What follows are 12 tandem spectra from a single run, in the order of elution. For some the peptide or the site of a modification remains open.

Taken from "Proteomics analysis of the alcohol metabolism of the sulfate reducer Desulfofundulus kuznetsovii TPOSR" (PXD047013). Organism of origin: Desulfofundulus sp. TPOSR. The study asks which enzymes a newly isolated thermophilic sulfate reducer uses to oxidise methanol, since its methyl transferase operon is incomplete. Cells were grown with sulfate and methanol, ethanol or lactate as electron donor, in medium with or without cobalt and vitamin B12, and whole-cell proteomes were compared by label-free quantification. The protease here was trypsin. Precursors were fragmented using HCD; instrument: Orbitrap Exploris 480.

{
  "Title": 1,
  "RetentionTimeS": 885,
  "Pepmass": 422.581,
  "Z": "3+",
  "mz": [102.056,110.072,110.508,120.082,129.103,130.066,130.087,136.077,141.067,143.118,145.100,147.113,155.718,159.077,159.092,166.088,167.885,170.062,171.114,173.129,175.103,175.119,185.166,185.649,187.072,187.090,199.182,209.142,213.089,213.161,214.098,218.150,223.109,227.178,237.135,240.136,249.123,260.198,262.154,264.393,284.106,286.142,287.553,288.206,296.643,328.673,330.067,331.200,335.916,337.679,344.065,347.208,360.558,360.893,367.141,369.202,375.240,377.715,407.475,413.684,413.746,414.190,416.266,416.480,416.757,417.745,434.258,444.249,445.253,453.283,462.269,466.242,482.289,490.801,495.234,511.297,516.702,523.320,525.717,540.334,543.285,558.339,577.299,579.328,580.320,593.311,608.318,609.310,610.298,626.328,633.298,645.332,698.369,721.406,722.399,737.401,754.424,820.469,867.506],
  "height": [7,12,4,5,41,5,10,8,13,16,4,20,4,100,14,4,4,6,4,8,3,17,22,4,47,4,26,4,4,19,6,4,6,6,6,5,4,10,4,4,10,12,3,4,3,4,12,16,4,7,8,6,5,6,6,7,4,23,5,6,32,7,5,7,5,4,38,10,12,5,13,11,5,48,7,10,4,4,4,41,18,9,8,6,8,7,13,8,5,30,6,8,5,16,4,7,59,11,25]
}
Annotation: 147.113 is y(1); 260.198 is y(2); 511.297 is y(4); 626.328 is y(5); 754.424 is y(6); 377.715 is y(6)++; 867.506 is y(7); 434.258 is y(7)++; 490.801 is y(8)++; 540.334 is y(9)++; 360.558 is y(9)+++; 187.072 is b(2); 286.142 is b(3); 129.103 is y(1)-H2O; 130.087 is y(1)-NH3; 608.318 is y(5)-H2O; 737.401 is y(6)-NH3; 369.202 is y(6)-NH3++; 482.289 is y(8)-NH3++; 159.077 is a(2); 143.118 is AV-CO internal; 171.114 is AV internal; 185.166 is VL-CO internal; 199.182 is LI-CO internal; 213.161 is VL internal; 227.178 is LI internal; 367.141 is DNH internal; 495.234 is KDNH internal; 110.072 is H immonium; 360.893 is y(9)+++ M+1
What it could be:
* DAVLIKDNHIK 99%
Share of listed intensity explained: 58%

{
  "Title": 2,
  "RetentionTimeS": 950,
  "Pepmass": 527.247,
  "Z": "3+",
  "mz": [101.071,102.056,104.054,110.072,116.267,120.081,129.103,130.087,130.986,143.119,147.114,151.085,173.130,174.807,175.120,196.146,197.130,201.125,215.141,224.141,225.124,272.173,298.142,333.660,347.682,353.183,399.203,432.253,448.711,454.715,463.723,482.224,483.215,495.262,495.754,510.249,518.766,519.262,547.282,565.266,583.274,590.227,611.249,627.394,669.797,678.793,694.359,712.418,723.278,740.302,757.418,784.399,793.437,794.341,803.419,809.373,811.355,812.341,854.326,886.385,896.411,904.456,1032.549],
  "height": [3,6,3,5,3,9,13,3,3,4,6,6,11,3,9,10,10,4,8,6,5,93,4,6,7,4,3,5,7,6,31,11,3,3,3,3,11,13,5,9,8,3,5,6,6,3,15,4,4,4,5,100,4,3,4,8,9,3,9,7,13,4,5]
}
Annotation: 147.114 is y(1); 432.253 is y(3); 547.282 is y(4); 694.359 is y(5); 347.682 is y(5)++; 809.373 is y(6); 896.411 is y(7); 448.711 is y(7)++; 669.797 is y(11)++; 583.274 is b(5); 886.385 is b(8); 129.103 is y(1)-H2O; 130.087 is y(1)-NH3; 224.141 is b(2)-H2O; 225.124 is b(2)-NH3; 353.183 is b(3)-H2O; 482.224 is b(4)-H2O; 483.215 is b(4)-NH3; 565.266 is b(5)-H2O; 101.071 is a(1); 102.056 is E immonium; 120.081 is F immonium
What it could be:
* QIEET(-18.01)TSDFDREK 50%
* QIEETT(-18.01)SDFDREK 20%
* QIE(-18.01)ETTSDFDREK 10%
* QIEE(-18.01)TTSDFDREK 5%
Positional isomers that this scan does not fully resolve.

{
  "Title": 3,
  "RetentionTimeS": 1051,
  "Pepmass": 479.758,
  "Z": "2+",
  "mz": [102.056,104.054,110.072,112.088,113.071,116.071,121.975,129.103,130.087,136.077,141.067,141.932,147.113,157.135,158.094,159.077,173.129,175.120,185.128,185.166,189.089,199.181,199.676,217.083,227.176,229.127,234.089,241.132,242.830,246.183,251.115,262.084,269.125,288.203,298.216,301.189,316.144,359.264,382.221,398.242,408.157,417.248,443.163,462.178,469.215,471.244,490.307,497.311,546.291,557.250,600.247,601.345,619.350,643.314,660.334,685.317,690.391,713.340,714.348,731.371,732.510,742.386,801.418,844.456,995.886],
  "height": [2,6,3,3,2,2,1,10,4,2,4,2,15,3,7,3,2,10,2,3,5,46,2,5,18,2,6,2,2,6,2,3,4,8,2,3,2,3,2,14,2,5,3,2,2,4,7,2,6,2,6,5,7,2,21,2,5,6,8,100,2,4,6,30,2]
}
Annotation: 147.113 is y(1); 246.183 is y(2); 359.264 is y(3); 490.307 is y(4); 619.350 is y(5); 690.391 is y(6); 141.067 is b(2); 269.125 is b(3); 600.247 is b(6); 713.340 is b(7); 129.103 is y(1)-H2O; 130.087 is y(1)-NH3; 601.345 is y(5)-H2O; 801.418 is y(7)-NH3; 251.115 is b(3)-H2O; 113.071 is a(2); 241.132 is a(3); 471.244 is p-NH3++; 102.056 is E immonium; 104.054 is M immonium
What it could be:
* GT(-18.01)QAEMLVK 85%
* anything else 15%
Share of listed intensity explained: 23%

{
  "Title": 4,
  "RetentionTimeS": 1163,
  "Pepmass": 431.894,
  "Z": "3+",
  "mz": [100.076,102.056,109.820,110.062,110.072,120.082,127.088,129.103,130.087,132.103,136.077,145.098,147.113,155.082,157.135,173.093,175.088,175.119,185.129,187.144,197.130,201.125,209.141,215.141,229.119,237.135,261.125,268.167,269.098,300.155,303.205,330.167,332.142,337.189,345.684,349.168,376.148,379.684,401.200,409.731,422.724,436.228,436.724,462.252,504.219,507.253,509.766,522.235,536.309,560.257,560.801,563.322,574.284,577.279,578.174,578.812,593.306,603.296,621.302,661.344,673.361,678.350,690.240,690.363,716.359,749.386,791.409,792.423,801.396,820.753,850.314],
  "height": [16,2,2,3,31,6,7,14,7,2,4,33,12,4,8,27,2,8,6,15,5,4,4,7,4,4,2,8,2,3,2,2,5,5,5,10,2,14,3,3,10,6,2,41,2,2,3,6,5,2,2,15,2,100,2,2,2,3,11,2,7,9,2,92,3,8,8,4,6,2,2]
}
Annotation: 147.113 is y(1); 536.309 is y(4); 673.361 is y(5); 337.189 is y(5)++; 578.812 is y(10)++; 237.135 is b(2); 522.235 is b(5); 621.302 is b(6); 379.684 is b(7)++; 436.228 is b(8)++; 509.766 is b(9)++; 574.284 is b(10)++; 129.103 is y(1)-H2O; 130.087 is y(1)-NH3; 504.219 is b(5)-H2O; 603.296 is b(6)-H2O; 209.141 is a(2); 593.306 is a(6); 102.056 is E immonium; 110.072 is H immonium; 120.082 is F immonium
What it could be:
* HVDST(-18.01)VHLFEK 40%
* HVD(-18.01)STVHLFEK 25%
* HVDS(-18.01)TVHLFEK 25%
Positional isomers that this scan does not fully resolve.

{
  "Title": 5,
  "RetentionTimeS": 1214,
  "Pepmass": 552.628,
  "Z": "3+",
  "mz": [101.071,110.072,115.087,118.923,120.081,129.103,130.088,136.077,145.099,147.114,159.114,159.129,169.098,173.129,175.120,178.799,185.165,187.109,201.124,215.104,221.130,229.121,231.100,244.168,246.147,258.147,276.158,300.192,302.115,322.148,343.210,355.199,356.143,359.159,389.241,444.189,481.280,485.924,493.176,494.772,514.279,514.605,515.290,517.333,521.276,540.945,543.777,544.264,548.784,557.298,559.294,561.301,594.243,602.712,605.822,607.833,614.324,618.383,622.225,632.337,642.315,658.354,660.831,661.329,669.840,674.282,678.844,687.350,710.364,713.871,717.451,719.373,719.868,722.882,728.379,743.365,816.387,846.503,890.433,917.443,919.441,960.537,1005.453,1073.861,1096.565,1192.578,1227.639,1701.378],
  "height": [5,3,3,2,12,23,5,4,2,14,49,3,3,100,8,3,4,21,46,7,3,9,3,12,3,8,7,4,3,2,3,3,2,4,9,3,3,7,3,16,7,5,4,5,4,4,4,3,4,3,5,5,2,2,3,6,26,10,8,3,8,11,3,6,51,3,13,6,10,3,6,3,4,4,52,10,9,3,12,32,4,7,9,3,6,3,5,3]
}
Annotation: 147.114 is y(1); 276.158 is y(2); 389.241 is y(3); 517.333 is y(4); 618.383 is y(5); 717.451 is y(6); 846.503 is y(7); 960.537 is y(9); 557.298 is y(10)++; 1227.639 is y(11); 614.324 is y(11)++; 678.844 is y(12)++; 728.379 is y(13)++; 485.924 is y(13)+++; 201.124 is b(2); 300.192 is b(3); 129.103 is y(1)-H2O; 130.088 is y(1)-NH3; 258.147 is y(2)-H2O; 1096.565 is y(10)-NH3; 548.784 is y(10)-NH3++; 669.840 is y(12)-H2O++; 719.373 is y(13)-H2O++; 719.868 is y(13)-NH3++; 173.129 is a(2); 229.121 is VE internal; 110.072 is H immonium
What it could be:
* SLVENH(+15.99)GGEVTKLEK 90%
Share of listed intensity explained: 53%

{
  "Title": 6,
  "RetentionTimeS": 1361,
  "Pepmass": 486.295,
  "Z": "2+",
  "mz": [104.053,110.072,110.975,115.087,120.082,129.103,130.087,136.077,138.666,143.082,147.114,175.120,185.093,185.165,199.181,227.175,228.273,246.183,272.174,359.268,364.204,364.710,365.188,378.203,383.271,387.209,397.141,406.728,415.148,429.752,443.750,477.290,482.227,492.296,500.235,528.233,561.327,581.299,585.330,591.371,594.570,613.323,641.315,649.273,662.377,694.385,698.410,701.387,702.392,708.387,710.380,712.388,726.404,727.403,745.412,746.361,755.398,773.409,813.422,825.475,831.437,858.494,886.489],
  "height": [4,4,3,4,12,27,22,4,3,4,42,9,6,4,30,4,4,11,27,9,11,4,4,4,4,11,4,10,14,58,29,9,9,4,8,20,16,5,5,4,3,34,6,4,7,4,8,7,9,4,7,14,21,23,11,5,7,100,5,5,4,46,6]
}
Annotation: 147.114 is y(1); 246.183 is y(2); 359.268 is y(3); 561.327 is y(5); 662.377 is y(6); 745.412 is y(7); 858.494 is y(8); 429.752 is y(8)++; 227.175 is b(2); 613.323 is b(6); 726.404 is b(7); 825.475 is b(8); 129.103 is y(1)-H2O; 130.087 is y(1)-NH3; 727.403 is y(7)-H2O; 364.204 is y(7)-H2O++; 708.387 is b(7)-H2O; 199.181 is a(2); 585.330 is a(6); 698.410 is a(7); 477.290 is p-H2O++; 185.093 is T(-18.01)T internal
What it could be:
* LIT(-18.01)TSDIVK 85%
* anything else 15%
Share of listed intensity explained: 51%

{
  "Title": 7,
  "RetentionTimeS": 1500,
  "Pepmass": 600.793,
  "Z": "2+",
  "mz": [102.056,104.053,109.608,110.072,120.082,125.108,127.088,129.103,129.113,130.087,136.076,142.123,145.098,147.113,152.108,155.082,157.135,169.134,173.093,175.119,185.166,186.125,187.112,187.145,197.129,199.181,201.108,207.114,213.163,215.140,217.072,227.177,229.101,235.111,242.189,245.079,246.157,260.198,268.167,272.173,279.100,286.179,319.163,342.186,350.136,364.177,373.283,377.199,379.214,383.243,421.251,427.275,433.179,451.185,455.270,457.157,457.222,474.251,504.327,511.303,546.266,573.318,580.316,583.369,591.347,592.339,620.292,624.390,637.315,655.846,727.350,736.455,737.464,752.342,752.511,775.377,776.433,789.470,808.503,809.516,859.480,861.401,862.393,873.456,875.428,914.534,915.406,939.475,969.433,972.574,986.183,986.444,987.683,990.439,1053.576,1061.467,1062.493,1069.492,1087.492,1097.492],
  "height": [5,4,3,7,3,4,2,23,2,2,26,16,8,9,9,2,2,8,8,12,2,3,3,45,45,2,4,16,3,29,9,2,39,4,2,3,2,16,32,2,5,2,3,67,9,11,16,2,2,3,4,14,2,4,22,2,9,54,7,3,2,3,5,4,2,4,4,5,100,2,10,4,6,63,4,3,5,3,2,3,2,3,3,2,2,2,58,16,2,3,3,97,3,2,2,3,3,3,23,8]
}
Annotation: 175.119 is y(1); 246.157 is y(2); 377.199 is y(3); 474.251 is y(4); 637.315 is y(5); 319.163 is y(5)++; 752.342 is y(6); 915.406 is y(7); 986.444 is y(8); 1087.492 is y(9); 215.140 is b(2); 286.179 is b(3); 457.222 is y(4)-NH3; 620.292 is y(5)-NH3; 197.129 is b(2)-H2O; 268.167 is b(3)-H2O; 187.145 is a(2); 145.098 is TA-CO internal; 155.082 is TA-H2O internal; 173.093 is TA internal; 201.108 is PM-CO internal; 207.114 is AY-CO internal; 229.101 is PM internal; 235.111 is AY internal; 279.100 is YD internal; 350.136 is AYD internal; 451.185 is TAYD internal; 104.053 is M immonium; 129.113 is R immonium; 136.076 is Y immonium
What it could be:
* LTAYDYPMAR 99%
Share of listed intensity explained: 63%

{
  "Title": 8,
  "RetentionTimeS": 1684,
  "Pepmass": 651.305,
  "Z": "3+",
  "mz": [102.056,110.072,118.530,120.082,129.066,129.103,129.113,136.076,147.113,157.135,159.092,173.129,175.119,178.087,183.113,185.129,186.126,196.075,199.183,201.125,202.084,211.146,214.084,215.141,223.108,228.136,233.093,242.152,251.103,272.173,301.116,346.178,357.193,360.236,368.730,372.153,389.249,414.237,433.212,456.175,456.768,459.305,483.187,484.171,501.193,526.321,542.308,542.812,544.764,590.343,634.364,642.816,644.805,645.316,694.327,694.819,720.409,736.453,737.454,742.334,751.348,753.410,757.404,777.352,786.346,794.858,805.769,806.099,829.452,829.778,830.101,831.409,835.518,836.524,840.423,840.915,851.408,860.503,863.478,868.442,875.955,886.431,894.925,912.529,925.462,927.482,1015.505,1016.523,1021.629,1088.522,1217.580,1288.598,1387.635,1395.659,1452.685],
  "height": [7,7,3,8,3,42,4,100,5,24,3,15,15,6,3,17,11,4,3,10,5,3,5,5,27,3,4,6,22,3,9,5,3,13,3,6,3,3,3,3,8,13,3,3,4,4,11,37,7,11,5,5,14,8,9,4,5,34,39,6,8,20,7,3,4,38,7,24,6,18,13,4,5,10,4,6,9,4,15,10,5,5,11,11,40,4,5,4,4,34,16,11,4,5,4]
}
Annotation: 175.119 is y(1); 360.236 is y(3); 459.305 is y(4); 1387.635 is y(12); 694.327 is y(12)++; 751.348 is y(13)++; 794.858 is y(14)++; 851.408 is y(15)++; 894.925 is y(16)++; 251.103 is b(2); 742.334 is y(13)-H2O++; 786.346 is y(14)-NH3++; 233.093 is b(2)-H2O; 346.178 is b(3)-H2O; 433.212 is b(4)-H2O; 223.108 is a(2); 102.056 is E immonium; 129.113 is R immonium; 136.076 is Y immonium
What it could be:
* YSISNT(-18.01)AEYGDYM(+15.99)VGKR 40%
* YSISNTAEYGD(-18.01)YM(+15.99)VGKR 25%
* YSISNTAE(-18.01)YGDYM(+15.99)VGKR 20%
* anything else 15%
Positional isomers that this scan does not fully resolve.

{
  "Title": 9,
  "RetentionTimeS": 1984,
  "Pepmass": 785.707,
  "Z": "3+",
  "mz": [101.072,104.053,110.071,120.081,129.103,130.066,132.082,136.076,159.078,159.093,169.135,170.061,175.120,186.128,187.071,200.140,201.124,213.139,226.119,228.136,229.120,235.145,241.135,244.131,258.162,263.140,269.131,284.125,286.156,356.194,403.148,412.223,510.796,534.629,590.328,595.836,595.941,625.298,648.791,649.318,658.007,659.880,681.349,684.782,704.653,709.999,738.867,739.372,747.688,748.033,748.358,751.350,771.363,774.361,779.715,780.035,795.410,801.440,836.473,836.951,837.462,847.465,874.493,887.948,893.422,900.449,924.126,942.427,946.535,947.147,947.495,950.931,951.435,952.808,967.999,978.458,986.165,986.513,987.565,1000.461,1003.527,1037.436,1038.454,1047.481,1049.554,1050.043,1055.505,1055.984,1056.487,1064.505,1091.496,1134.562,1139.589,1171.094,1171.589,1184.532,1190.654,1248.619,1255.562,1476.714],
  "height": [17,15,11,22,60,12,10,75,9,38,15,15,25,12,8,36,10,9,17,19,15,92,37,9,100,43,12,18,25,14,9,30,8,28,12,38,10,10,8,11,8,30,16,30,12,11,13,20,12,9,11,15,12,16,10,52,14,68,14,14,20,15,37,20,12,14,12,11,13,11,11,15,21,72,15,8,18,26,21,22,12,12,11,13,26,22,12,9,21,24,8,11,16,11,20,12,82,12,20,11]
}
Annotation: no assignments
What it could be: unidentified

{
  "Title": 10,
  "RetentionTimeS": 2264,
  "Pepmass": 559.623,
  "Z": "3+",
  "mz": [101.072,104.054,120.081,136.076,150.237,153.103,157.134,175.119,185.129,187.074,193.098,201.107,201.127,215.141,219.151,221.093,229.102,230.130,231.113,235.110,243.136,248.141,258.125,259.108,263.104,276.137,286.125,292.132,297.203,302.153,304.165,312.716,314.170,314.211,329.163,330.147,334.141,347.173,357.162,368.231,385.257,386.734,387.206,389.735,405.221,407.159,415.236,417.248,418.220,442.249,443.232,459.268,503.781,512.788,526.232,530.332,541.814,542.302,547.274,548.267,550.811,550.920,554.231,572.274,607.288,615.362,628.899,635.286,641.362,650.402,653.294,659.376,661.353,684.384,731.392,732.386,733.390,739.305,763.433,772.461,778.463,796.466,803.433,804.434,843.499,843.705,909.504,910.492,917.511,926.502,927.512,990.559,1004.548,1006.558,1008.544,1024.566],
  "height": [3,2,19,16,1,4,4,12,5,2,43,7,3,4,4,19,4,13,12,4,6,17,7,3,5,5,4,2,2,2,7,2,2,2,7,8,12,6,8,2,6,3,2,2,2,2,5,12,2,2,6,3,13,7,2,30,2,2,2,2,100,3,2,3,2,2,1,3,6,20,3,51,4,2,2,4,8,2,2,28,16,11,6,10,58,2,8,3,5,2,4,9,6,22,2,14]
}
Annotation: 175.119 is y(1); 385.257 is y(3); 796.466 is y(8); 927.512 is y(9); 1024.566 is y(10); 512.788 is y(10)++; 221.093 is b(2); 292.132 is b(3); 407.159 is b(4); 554.231 is b(5); 653.294 is b(6); 368.231 is y(3)-NH3; 650.402 is y(6)-H2O; 778.463 is y(8)-H2O; 389.735 is y(8)-H2O++; 909.504 is y(9)-H2O; 910.492 is y(9)-NH3; 1006.558 is y(10)-H2O; 503.781 is y(10)-H2O++; 635.286 is b(6)-H2O; 193.098 is a(2); 526.232 is a(5); 286.125 is PMG internal; 334.141 is ADF internal; 357.162 is PMGA internal; 104.054 is M immonium; 120.081 is F immonium; 136.076 is Y immonium
What it could be:
* GYADFVPMGAST(-18.01)IPLR 55%
* GYADFVPMGAS(-18.01)TIPLR 35%
Positional isomers that this scan does not fully resolve.

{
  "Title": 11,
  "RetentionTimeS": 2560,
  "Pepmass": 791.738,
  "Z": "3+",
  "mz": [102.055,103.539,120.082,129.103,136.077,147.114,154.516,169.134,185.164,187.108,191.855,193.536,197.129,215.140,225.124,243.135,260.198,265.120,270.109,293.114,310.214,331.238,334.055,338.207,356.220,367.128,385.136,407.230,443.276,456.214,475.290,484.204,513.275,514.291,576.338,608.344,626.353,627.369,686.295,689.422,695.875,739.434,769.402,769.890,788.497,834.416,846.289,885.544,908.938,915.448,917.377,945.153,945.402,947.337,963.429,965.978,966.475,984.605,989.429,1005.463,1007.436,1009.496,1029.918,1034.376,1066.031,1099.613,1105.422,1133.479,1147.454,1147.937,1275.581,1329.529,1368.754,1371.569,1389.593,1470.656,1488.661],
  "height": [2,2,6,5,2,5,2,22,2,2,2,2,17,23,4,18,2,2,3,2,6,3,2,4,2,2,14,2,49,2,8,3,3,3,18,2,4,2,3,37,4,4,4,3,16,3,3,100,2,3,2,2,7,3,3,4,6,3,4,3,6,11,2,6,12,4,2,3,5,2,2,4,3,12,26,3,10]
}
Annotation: 147.114 is y(1); 260.198 is y(2); 331.238 is y(3); 475.290 is y(5); 576.338 is y(6); 689.422 is y(7); 788.497 is y(8); 885.544 is y(9); 443.276 is y(9)++; 984.605 is y(10); 695.875 is y(14)++; 769.402 is y(15)++; 915.448 is y(17)++; 965.978 is y(18)++; 1009.496 is y(19)++; 1066.031 is y(20)++; 243.135 is b(2); 356.220 is b(3); 1389.593 is b(12); 1488.661 is b(13); 129.103 is y(1)-H2O; 225.124 is b(2)-H2O; 338.207 is b(3)-H2O; 1371.569 is b(12)-H2O; 1470.656 is b(13)-H2O; 102.055 is a(1); 215.140 is a(2); 169.134 is VP-CO internal; 197.129 is VP internal; 265.120 is TY internal; 293.114 is YE internal; 310.214 is PVI internal; 120.082 is F immonium; 136.077 is Y immonium; 966.475 is y(18)++ M+1
What it could be:
* ELLSTYEFPGDDVPVITGSALK with a sodium ion in place of a proton (+21.982 Da) (unlocalised) 90%

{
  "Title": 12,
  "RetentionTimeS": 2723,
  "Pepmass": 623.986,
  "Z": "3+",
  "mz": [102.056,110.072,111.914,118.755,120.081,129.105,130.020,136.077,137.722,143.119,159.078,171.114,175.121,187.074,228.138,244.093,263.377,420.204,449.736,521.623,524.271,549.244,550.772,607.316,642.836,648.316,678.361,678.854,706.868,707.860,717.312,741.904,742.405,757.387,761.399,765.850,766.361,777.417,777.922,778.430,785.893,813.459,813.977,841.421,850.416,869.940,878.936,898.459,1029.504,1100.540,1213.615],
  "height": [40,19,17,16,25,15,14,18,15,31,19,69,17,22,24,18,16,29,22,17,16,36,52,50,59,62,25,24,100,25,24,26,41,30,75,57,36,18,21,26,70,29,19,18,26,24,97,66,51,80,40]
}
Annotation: 175.121 is y(1); 420.204 is y(4); 549.244 is y(5); 648.316 is y(6); 761.399 is y(7); 898.459 is y(8); 449.736 is y(8)++; 1029.504 is y(9); 1100.540 is y(10); 550.772 is y(10)++; 1213.615 is y(11); 607.316 is y(11)++; 642.836 is y(12)++; 678.361 is y(13)++; 706.868 is y(14)++; 757.387 is y(15)++; 785.893 is y(16)++; 524.271 is y(16)+++; 850.416 is y(17)++; 878.936 is y(18)++; 171.114 is b(2); 841.421 is y(17)-H2O++; 143.119 is a(2); 159.078 is GT internal; 187.074 is GE internal; 244.093 is GEG internal; 102.056 is E immonium; 110.072 is H immonium
What it could be:
* LGEGTGAALAMHLVEAACR 99%
Share of listed intensity explained: 69%